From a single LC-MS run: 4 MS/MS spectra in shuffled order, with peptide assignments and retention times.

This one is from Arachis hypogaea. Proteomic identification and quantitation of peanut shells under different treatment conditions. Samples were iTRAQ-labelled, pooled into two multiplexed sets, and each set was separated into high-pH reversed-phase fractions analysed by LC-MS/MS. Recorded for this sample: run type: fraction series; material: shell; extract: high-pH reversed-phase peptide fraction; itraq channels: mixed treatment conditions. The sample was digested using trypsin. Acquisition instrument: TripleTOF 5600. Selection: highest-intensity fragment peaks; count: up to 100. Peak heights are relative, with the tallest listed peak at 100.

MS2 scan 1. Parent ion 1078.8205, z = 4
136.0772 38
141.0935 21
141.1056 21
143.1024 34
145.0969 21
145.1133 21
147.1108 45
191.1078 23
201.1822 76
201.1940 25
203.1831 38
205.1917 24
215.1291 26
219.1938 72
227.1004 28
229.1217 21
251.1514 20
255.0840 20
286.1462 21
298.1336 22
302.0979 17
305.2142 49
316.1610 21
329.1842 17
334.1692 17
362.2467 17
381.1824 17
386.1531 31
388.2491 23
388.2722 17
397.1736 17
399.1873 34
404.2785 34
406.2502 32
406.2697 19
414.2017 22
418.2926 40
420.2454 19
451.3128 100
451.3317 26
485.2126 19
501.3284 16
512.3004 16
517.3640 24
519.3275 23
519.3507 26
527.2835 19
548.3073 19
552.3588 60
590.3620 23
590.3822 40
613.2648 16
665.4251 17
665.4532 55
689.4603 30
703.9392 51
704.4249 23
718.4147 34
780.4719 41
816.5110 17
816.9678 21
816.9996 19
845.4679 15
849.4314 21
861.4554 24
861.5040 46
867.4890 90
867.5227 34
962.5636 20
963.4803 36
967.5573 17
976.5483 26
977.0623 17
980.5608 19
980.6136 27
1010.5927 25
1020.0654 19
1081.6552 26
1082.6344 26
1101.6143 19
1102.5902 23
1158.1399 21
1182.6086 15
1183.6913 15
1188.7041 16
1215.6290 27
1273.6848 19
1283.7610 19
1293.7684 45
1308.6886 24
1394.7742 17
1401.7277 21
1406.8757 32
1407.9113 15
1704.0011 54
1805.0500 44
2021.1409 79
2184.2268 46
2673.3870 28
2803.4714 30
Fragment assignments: 451.3128 [y1]; 552.3588 [y2]; 665.4532 [y3]; 780.4719 [y4]; 867.5227 [y5]; 1081.6552 [y7]; 1283.7610 [y9]; 406.2502 [b1]; 519.3507 [b2]; 590.3822 [b3]; 689.4603 [b4]; 861.5040 [b6]; 1293.7684 [b7]; 1406.8757 [b8]; 703.9392 [b8 2+]; 816.9996 [b10 2+]; 1704.0011 [b11]; 1805.0500 [b12]; 976.5483 [b13 2+]; 1020.0654 [b14 2+]; 1101.6143 [b15 2+]; 1158.1399 [b16 2+]; 1308.6886 [b19 2+]; 2673.3870 [b20]; 1401.7277 [b21 2+]; 962.5636 [y6-H2O]; 1394.7742 [y10-NH3]; 501.3284 [b2-H2O]; 967.5573 [b13-H2O 2+]; 2021.1409 [b14-H2O]; 2184.2268 [b15-H2O]; 302.0979 [int. DDA]; 399.1873 [int. PEAT]; 704.4249 [int. VGDK(itraq8)]; 136.0772 [imm Y]
Call: (itraq8)-TIAVGDK(itraq8)LPEATFSYLDDAGEVQTTTISDLTK(itraq8)
Assignment confidence: 99%
Elution time: 50.9 minutes

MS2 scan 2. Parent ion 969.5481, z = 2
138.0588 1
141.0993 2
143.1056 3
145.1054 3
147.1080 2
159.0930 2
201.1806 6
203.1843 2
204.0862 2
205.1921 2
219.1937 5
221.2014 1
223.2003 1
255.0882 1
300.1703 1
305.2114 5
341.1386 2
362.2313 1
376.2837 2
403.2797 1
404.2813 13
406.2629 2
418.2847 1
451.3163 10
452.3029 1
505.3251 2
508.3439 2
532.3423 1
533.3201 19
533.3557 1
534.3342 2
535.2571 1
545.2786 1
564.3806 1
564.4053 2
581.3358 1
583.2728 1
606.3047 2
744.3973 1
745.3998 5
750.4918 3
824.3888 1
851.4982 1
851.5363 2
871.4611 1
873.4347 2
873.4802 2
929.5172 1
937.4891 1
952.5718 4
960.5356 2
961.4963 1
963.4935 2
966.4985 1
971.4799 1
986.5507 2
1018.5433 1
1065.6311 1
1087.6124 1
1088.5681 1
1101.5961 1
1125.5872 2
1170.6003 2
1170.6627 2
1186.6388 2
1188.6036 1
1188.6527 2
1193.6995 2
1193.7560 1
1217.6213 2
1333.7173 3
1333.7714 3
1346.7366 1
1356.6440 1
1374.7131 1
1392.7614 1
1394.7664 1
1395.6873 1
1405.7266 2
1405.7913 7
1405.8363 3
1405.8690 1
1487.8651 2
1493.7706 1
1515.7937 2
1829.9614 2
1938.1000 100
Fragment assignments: 451.3163 [y1]; 564.4053 [y2]; 750.4918 [y3]; 851.5363 [y4]; 952.5718 [y5]; 1193.6995 [y7]; 1405.7913 [y9]; 404.2813 [b1]; 533.3201 [b2]; 745.3998 [b4]; 986.5507 [b6]; 1087.6124 [b7]; 1188.6527 [b8]; 1374.7131 [b9]; 376.2837 [a1]; 505.3251 [a2]; 1938.1000 [precursor]; 159.0930 [imm W]; 305.2114 [intact tag]
Call: (itraq8)-VEPDQLTTWLK(itraq8)
Assignment confidence: 99%
Elution time: 35.1 minutes

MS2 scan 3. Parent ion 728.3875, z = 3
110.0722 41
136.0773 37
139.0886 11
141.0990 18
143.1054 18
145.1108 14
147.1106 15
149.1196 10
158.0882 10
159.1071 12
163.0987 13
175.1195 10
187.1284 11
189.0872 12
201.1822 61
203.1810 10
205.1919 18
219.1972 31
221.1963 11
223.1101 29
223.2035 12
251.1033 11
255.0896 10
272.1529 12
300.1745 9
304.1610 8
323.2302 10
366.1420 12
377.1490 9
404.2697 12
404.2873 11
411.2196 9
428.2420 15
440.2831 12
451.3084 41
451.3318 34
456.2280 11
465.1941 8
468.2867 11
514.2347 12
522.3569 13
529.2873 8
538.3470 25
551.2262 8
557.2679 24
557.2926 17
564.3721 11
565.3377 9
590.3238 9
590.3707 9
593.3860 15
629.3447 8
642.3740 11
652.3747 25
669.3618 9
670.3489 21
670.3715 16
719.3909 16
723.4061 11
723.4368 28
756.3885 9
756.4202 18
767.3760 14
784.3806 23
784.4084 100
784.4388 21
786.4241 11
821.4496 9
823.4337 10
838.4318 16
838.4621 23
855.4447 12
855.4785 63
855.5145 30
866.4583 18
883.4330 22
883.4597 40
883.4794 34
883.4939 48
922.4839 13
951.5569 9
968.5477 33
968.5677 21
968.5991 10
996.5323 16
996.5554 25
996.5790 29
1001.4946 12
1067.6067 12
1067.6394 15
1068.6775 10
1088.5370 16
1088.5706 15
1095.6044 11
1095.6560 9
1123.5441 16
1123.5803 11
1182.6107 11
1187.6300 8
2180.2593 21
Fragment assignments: 538.3470 [y2]; 723.4368 [y4]; 838.4621 [y5]; 1088.5370 [y7]; 1187.6300 [y8]; 136.0773 [b2 2+]; 456.2280 [b4]; 670.3715 [b6]; 784.4084 [b7]; 883.4794 [b8]; 996.5554 [b9]; 823.4337 [b15 2+]; 411.2196 [y5-NH3 2+]; 855.4785 [y13-H2O 2+]; 767.3760 [b7-NH3]; 866.4583 [b8-NH3]; 300.1745 [a3]; 642.3740 [a6]; 968.5677 [a9]
Call: RNGQTLNVLVSYDANSK(itraq8)
Assignment confidence: 99%
Elution time: 16.5 minutes

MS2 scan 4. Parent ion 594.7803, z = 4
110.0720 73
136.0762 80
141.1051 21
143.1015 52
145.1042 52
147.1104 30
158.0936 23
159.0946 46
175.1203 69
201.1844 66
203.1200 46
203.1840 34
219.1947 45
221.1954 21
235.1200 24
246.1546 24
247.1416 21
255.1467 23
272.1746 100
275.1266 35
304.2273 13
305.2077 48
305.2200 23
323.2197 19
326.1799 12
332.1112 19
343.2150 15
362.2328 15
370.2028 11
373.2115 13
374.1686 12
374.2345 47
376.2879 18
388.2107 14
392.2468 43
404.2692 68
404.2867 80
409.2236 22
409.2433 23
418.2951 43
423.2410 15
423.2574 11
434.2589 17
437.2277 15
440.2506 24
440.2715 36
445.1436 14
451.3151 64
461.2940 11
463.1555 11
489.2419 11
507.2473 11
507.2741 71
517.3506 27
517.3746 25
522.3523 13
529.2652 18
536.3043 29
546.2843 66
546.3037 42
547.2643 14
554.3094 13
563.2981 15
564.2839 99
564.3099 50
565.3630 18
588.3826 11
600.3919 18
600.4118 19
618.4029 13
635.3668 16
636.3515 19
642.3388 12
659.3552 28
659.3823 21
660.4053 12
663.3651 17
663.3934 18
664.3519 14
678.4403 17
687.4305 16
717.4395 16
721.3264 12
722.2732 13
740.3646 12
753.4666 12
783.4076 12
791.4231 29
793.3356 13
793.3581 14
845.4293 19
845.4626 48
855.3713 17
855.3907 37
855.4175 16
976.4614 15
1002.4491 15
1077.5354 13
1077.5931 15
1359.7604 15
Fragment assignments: 175.1203 [y1]; 272.1746 [y2]; 409.2236 [y3]; 546.2843 [y4]; 659.3823 [y5]; 845.4626 [y6]; 1077.5354 [y8]; 793.3581 [y12 2+]; 392.2468 [b1]; 507.2741 [b2]; 564.2839 [b3]; 663.3651 [b4]; 791.4231 [b5]; 158.0936 [y1-NH3]; 255.1467 [y2-NH3]; 529.2652 [y4-NH3]; 642.3388 [y5-NH3]; 547.2643 [b3-NH3]; 536.3043 [a3]; 635.3668 [a4]; 332.1112 [int. DDT]; 388.2107 [int. LHH]; 110.0720 [imm H]; 159.0946 [imm W]
Call: (itraq8)-SN(deam)GVQFMDDTMWLHHPR
Assignment confidence: 99%
Elution time: 29.6 minutes